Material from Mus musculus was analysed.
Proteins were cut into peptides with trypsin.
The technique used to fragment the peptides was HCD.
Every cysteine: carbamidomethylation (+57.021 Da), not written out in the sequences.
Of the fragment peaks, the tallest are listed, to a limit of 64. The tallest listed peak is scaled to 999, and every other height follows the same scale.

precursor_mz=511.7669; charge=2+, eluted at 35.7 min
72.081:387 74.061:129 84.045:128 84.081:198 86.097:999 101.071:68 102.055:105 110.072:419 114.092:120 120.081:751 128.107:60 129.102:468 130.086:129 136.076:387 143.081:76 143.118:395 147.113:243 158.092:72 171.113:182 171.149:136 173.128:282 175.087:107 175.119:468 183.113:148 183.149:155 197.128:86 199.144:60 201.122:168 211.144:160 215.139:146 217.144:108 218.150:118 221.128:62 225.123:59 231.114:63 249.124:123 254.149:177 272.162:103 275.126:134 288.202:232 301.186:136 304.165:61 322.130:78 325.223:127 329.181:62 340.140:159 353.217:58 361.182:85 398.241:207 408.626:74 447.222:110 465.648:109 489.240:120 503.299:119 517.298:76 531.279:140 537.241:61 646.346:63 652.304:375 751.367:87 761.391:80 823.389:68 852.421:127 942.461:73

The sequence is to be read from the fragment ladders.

The precursor sits at m/z 511.7669 with charge 2+, so the neutral mass is 1021.519 Da.

y ladder from the C-terminus, baseline water + proton = 19.018:
y1 175.119: +156.101 = R
y2 304.165: +129.046 = E
y3 361.182: +57.017 = G
y4 489.240: +128.058 = Q
y5 652.304: +163.064 = Y
y6 751.367: +99.063 = V
y7 852.421: +101.054 = T
From the final y ion to the full peptide (MH+): 170.11 = possibly A + V, or G + L/I

From a start of one proton (1.007), the b ions read from the N-terminal end:
b2 171.113: +170.106 = possibly A + V, or G + L/I
b3 272.162: +101.049 = T

Result: {170.106}TVYQGER, incomplete where a mass is shown.

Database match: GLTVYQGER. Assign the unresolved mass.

GL weighs 170.106, for the gap of 170.106.
Calculated mass 1021.519 Da; observed 1021.519 Da.

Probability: 0.99
Matched peaks:
m/z 72.081: Imm-V
m/z 74.061: Imm-T
m/z 84.045: Imm-E-H2O
m/z 86.097: Imm-L/I
m/z 101.071: Imm-Q
m/z 102.055: Imm-E
m/z 136.076: Imm-Y
m/z 143.118: a2
m/z 158.092: y1-NH3
m/z 171.113: b2
m/z 175.119: y1
m/z 254.149: b3-H2O
m/z 272.162: b3
m/z 304.165: y2
m/z 353.217: b4-H2O
m/z 361.182: y3
m/z 489.240: y4
m/z 652.304: y5
m/z 751.367: y6
m/z 852.421: y7